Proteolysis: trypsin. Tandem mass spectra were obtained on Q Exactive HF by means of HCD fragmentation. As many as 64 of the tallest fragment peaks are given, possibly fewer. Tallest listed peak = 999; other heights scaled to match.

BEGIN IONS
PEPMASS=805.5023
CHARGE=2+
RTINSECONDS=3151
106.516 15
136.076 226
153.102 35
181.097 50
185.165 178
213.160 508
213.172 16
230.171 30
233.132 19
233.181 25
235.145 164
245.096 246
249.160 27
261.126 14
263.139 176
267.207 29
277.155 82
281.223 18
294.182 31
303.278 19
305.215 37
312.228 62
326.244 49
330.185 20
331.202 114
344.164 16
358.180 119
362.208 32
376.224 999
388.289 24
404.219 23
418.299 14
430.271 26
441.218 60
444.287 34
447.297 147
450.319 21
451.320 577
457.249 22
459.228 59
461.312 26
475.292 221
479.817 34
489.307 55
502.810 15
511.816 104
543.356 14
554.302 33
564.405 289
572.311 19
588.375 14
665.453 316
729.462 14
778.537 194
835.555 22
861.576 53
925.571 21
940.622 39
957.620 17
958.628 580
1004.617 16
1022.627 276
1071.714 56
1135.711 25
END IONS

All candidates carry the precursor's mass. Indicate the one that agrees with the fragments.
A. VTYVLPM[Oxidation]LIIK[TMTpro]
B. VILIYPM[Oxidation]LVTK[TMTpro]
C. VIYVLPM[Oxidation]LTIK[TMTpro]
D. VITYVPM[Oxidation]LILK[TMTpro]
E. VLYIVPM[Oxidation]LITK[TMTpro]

C, i.e. VIYVLPM[Oxidation]LTIK[TMTpro]. The b and y ion matches total 2 for A, 3 for B, 12 for C, 3 for D and 10 for E.

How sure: 99%
What each peak is: 136.076 (Y immonium), 185.165 (a2), 213.160 (b2), 233.132 (int M[Oxidation]L-CO), 235.145 (int YV-CO), 245.096 (int PM[Oxidation]), 249.160 (int IY-CO), 261.126 (int M[Oxidation]L), 263.139 (int YV), 277.155 (int IY), 305.215 (whole tag), 358.180 (int LPM[Oxidation]), 376.224 (b3), 447.297 (a4), 451.320 (y1), 457.249 (int VLPM[Oxidation]), 459.228 (int PM[Oxidation]LT), 475.292 (b4), 479.817 (y6-CH4SO++), 489.307 (int IYVL), 502.810 (y6-H2O++), 511.816 (y6++), 564.405 (y2), 572.311 (int PM[Oxidation]LTI), 588.375 (b5), 665.453 (y3), 778.537 (y4), 861.576 (y5-CH4SO), 925.571 (y5), 958.628 (y6-CH4SO), 1004.617 (y6-H2O), 1022.627 (y6), 1071.714 (y7-CH4SO), 1135.711 (y7)